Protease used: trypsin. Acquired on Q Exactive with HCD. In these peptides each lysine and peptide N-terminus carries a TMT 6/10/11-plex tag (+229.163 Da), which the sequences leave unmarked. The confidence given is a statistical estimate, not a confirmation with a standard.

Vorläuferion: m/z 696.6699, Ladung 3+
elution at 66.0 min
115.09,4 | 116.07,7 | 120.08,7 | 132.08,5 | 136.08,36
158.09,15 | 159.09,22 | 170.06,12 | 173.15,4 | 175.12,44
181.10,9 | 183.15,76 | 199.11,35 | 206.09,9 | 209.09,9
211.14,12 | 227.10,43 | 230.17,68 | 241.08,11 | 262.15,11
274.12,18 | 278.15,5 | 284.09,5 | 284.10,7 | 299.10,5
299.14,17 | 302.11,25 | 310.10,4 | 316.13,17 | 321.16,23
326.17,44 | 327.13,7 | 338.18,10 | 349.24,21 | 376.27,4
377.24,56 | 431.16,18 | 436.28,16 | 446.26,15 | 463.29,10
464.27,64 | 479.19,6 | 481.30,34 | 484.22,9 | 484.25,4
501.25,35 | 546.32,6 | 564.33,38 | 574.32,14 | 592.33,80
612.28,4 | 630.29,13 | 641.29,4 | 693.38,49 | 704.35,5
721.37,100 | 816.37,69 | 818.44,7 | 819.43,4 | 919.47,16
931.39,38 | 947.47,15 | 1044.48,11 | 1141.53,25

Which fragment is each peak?
y1 +R 175.12; y2 +Y 338.18; y3 +Y 501.25; y4 +E 630.29; y5 +W 816.37; y6 +D 931.39; y7 +I 1044.48; y8 +P 1141.53; b1 +F 377.24; b2 +S 464.27; b3 +Q 592.33; b4 +E 721.37; b6 +PE 947.47; y1-17 158.09; y2-17 321.16; y3-17 484.22; y4-18 612.28; b2-18 446.26; b3-18 574.32; b4-17 704.35; a1 349.24; a2 436.28; a3 564.33; a4 693.38; a6 919.47; PI-28 internal 183.15; EP-28 internal 199.11; EP-18 internal 209.09; PI internal 211.14; EP internal 227.10; DW-28 internal 274.12; YY-28 internal 299.14; DW internal 302.11; WE internal 316.13; PID internal 326.17; YY internal 327.13; DWE internal 431.16; WEY internal 479.19; PIDWE internal 641.29; imm F 120.08; imm Y 136.08; imm W 159.09; tag ion 230.17

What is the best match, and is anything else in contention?
FSQEPEPIDWEYYR, probability 0.99

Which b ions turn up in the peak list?
b1, b2, b3, b4 and b6.

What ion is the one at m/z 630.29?
The peak at m/z 630.29 is the ion y4, which here means the last 4 residues (EYYR), charge 1+.

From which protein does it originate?
ATP synthase subunit d, mitochondrial (KIW84_065019, A0A9D4WBT4, Pisum sativum), residues 55 to 68; number of other genes with the same peptide: 3.